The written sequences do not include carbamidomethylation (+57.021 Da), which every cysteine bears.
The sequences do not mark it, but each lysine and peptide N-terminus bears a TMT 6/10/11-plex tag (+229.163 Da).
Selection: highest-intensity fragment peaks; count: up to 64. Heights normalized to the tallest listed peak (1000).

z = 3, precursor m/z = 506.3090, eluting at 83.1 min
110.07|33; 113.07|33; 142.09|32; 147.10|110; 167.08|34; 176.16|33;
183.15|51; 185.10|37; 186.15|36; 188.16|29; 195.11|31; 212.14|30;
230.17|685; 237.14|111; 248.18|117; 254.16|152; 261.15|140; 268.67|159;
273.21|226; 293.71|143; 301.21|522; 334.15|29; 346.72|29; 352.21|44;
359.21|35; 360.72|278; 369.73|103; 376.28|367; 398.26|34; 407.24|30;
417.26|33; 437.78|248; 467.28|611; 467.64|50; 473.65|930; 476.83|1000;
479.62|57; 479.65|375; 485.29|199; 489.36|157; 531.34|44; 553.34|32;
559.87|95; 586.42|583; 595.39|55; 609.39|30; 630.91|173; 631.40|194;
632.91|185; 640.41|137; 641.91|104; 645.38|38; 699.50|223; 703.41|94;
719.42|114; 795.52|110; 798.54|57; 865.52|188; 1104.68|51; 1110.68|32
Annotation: tag ion (230.17); internal-PR (254.16); a1 (273.21); y3^2 (293.71); b1 (301.21); b5-H3PO4^2 (360.72); y1 (376.28); b2 (398.26); b6-H3PO4^2 (417.26); b3-H3PO4 (467.28); p-H3PO4^3 (473.65); y6^2 (476.83); y2 (489.36); y8-H3PO4^2 (559.87); y3 (586.42); y4 (699.50)
Peptide: APS[Phospho]PRLPIK [0.99]
Elemental formula: C61[13C]8H120N15[15N]2O18P; Calculated monoisotopic mass: 1515.8944 Da; Explained intensity: 61%; Bond coverage: 7 of 8; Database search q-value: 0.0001; From protein: WAS/WASL-interacting protein family member 3 (Wipf3, P0C7L0); Residues: 142-150; Protein's organism: Mus musculus

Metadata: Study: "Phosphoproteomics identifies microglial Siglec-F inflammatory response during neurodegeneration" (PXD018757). Source species: Mus musculus. Urea lysis, trypsin digestion, TMT 6/10-plex labelling, pTyr IP plus IMAC, pSer/pThr motif IP, high-pH fractionation, Fe-NTA; nanoLC-MS/MS on Q Exactive Plus/HF-X Orbitrap, HCD. Sample details: method: TMT labelled, phosphopeptide enrichment, LC-MS/MS. Digestion of the proteins employed trypsin. Fragmentation | HCD.